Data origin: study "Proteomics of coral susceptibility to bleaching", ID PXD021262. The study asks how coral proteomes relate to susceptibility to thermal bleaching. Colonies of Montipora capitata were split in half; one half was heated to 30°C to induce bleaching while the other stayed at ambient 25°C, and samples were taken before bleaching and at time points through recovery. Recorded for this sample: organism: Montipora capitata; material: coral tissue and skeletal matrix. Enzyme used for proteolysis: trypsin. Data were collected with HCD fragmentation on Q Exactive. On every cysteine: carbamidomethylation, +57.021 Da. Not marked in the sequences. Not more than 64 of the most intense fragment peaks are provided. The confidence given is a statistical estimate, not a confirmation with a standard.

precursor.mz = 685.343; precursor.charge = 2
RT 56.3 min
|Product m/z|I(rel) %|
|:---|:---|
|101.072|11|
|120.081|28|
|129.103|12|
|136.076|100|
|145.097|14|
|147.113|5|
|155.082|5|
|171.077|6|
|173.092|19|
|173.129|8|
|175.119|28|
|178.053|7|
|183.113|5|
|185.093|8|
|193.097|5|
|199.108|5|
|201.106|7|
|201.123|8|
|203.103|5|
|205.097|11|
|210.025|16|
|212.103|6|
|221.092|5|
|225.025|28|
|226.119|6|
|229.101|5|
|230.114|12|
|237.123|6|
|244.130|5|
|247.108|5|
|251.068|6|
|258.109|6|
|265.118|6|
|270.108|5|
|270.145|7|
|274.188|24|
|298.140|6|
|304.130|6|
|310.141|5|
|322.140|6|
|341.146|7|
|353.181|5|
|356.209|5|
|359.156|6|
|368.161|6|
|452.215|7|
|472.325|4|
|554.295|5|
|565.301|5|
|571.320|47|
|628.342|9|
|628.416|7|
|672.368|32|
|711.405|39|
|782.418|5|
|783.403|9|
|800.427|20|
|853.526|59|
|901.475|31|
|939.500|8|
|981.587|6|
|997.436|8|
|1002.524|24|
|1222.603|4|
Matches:
* FGYTTQTPAEVR - 99%
Chemical formula: C61H92N16O20
Share of listed intensity explained: 57%
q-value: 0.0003
Neutral mass: 1368.671 Da
Fragment assignments: immonium Y (136.08); y5+ (571.32); y6+ (672.37); y8+ (901.48); immonium F (120.08); y1+ (175.12); y9+ (1002.52); y2+ (274.19); y7+ (800.43); internal-TQ (230.11); b2+ (205.10); immonium Q (101.07); y7-NH3+ (783.40); internal-TT-H2O (185.09); internal-TPA (270.15); internal-PAE (298.14); internal-GYT (322.14); internal-TQ-H2O (212.10); b3+ (368.16); internal-GYT-H2O (304.13); internal-YT (265.12); internal-YT-CO (237.12); y5-NH3+ (554.30); y7-H2O+ (782.42); internal-GY-CO (193.10); internal-TT (203.10); internal-YT-H2O (247.11); internal-TP (199.11); internal-GY (221.09); y11+ (1222.60)